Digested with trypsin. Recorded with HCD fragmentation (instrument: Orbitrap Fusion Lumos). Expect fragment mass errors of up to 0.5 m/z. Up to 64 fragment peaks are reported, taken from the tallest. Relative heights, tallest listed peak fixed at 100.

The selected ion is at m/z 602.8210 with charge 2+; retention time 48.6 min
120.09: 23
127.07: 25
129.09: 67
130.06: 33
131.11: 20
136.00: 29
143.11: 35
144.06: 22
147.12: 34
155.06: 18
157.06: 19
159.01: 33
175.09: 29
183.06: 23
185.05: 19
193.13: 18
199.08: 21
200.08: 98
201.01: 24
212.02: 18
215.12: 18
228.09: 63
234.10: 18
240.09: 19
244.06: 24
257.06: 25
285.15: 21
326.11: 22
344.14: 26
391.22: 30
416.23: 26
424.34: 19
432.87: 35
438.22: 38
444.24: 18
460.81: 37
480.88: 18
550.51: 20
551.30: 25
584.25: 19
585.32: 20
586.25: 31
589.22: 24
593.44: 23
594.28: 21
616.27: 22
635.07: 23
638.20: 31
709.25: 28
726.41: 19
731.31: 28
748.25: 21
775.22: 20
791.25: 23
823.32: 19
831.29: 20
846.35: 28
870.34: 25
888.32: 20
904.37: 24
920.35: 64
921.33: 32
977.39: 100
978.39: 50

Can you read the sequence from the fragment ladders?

For the precursor at m/z 602.8210 in charge state 2+, the neutral mass is 1203.627 Da.

Here is the y series, read from the C-terminus and starting from water plus a proton (19.018):
y1 147.12: +128.10 = K/Q
y2 234.10: +86.98 = S
y4 438.22: +204.12 = possibly F + G, or G + M(+15.99) (order not shown)
y5 551.30: +113.08 = L/I
y6 638.20: +86.90 = S
y7 709.25: +71.05 = A
y8 823.32: +114.07 = N
y9 920.35: +97.03 = P
y10 977.39: +57.04 = G
MH+ exceeds the last y ion by 227.24, corresponding to possibly A + R, or K/Q + V, or L/I + N (order not shown)

The b series goes from the N-terminus, and its starting value is a proton (1.007):
b2 228.09: +227.08 = possibly A + R, or K/Q + V, or L/I + N (order not shown)
b3 285.15: +57.06 = G

Putting the steps together: [gap 227.08]GPNASL[gap 204.12]S(K/Q). This is not a full sequence. L stands for leucine or isoleucine, which have the same mass.

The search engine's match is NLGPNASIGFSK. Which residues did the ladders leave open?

Gap 227.08 -> NL (227.127)
Gap 204.12 -> GF (204.090)
Whole peptide: calculated 1203.625 Da, measured 1203.627.

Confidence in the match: 0.99
What each peak is: 977.39 is y10, 200.08 is a2, 129.09 is y1-18, 920.35 is y9, 228.09 is b2, 978.39 is y10 13C, 438.22 is y4, 460.81 is y9^2+, 147.12 is y1, 921.33 is y9 13C, 638.20 is y6, 709.25 is y7, 257.06 is a3, 551.30 is y5, 120.09 is imm F, 285.15 is b3, 823.32 is y8, 234.10 is y2